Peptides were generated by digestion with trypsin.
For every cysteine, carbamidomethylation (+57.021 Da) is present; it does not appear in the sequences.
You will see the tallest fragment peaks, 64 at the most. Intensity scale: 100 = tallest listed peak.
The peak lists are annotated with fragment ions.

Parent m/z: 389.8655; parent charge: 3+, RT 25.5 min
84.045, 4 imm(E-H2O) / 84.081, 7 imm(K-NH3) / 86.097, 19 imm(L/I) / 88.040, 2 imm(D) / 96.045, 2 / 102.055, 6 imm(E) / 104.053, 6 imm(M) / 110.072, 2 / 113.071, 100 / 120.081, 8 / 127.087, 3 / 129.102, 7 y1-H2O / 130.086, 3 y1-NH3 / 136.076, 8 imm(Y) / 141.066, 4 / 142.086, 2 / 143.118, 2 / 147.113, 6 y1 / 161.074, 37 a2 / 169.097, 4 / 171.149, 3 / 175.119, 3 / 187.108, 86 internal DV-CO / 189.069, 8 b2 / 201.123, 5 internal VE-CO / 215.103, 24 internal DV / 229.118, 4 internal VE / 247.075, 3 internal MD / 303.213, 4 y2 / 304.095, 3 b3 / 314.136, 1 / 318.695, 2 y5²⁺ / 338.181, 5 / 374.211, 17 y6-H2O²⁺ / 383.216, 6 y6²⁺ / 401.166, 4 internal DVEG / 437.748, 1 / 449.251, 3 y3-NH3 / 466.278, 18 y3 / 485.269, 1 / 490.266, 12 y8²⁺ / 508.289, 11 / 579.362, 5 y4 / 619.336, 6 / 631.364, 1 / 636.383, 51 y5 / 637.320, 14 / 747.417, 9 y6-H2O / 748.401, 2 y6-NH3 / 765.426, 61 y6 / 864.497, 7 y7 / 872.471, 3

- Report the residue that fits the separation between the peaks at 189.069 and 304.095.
  A difference of 115.026 is observed; it matches aspartate (D), residue mass 115.027.

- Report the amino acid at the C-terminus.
  Residue: lysine (K).

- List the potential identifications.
  GMDVEGIYRK - 99%

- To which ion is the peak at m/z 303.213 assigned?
  The ion y2 gives the peak at m/z 303.213; it corresponds to the last 2 residues (RK), charge 1+.

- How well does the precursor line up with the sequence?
  Theoretical m/z 389.8657; mass error -0.6 ppm.

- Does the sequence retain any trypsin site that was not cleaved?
  Yes: after R9 (1 in all).